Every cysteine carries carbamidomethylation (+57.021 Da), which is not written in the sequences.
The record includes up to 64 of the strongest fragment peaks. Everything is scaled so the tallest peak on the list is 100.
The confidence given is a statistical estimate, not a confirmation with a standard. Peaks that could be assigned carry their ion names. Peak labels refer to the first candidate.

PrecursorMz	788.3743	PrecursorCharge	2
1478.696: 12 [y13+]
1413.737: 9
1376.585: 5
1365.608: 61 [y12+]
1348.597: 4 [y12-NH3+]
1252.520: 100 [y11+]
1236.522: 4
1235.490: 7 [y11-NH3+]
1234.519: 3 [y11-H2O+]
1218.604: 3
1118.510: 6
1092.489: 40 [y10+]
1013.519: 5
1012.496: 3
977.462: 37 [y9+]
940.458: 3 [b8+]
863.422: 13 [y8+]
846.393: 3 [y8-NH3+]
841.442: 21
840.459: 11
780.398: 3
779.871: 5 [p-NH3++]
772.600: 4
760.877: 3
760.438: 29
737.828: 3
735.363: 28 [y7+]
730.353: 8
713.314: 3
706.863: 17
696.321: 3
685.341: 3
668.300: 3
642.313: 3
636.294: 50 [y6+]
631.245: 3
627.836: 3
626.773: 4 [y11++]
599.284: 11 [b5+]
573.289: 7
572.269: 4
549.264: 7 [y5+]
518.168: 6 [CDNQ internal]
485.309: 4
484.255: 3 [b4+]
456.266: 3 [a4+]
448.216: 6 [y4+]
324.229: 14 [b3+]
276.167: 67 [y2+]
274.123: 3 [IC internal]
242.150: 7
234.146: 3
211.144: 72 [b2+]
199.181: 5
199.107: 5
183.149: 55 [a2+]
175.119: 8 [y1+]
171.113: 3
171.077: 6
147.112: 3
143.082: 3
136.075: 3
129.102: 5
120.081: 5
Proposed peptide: PLICDNQVSTGDTR
Certainty: 0.99
Mods: only the fixed ones
Molecular formula: C63H106N20O25S
Mass error: -1.2 ppm
Explained intensity: 74%
Backbone bonds with an ion: 12 of 13
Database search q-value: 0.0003
Organism: Homo sapiens
Residues whose order the peaks leave open: G11-D12

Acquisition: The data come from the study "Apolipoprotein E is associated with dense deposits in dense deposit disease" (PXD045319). Derived from Homo sapiens. Digestion was done with trypsin.